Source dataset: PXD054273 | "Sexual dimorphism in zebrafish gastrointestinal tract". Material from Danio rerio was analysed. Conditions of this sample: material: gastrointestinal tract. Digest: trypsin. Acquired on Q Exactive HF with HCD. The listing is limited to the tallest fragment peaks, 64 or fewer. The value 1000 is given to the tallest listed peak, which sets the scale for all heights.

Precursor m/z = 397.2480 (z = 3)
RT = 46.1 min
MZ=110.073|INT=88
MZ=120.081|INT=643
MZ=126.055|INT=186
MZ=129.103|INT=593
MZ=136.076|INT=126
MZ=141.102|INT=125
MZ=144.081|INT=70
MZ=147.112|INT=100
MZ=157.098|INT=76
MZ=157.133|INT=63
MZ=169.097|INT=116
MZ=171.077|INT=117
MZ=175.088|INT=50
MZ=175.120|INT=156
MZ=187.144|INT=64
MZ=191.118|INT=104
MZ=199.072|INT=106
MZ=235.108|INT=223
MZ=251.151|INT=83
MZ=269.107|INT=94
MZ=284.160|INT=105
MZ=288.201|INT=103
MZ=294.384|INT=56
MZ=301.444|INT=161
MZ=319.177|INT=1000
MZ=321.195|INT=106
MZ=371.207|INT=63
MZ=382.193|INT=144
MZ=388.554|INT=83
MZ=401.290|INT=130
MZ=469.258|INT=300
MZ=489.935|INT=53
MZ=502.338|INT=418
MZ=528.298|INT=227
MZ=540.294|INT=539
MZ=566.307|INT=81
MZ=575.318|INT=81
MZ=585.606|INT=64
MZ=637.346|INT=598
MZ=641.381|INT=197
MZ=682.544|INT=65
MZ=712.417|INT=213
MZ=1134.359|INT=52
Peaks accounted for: 175.120 y(1) +R; 288.201 y(2) +I; 401.290 y(3) +I; 502.338 y(4) +T; 575.318 b(5); 371.207 b(3)-H2O; 136.076 imm. Y
Peptide call: KYPSVITIIR, fairly confident
Mods: none
Theoretical neutral mass: 1188.7230 Da
Mass error: -0.7 ppm
Intensity explained: 13%
Bonds covered: 5 of 9
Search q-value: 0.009
Species: Danio rerio
Measured neutral mass: 1188.722 Da
Order not fixed by the main ion series: K1-V5